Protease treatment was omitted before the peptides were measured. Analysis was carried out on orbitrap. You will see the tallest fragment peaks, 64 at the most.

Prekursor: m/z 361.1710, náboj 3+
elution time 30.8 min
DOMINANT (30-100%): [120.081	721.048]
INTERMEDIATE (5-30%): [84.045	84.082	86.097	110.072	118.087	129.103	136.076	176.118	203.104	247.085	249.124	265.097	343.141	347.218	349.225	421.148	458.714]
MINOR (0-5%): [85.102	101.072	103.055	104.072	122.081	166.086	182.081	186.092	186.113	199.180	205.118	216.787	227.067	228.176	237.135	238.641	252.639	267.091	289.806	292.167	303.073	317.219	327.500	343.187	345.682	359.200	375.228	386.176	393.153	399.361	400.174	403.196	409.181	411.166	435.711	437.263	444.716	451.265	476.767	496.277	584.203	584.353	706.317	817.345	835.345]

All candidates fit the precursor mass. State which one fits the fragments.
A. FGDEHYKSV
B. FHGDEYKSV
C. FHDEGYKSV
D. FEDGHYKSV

D = FEDGHYKSV. Matching b and y ions: 3 for A, 3 for B, 3 for C and 5 for D.

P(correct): 99%
Assignments:
84.045 → imm(E-18)
84.082 → imm(K-17)
110.072 → imm(H)
118.087 → y1
120.081 → imm(F)
136.076 → imm(Y)
205.118 → y2
249.124 → a2
345.682 → y6(2+)
403.196 → y7(2+)
458.714 → y8-18(2+)
496.277 → y4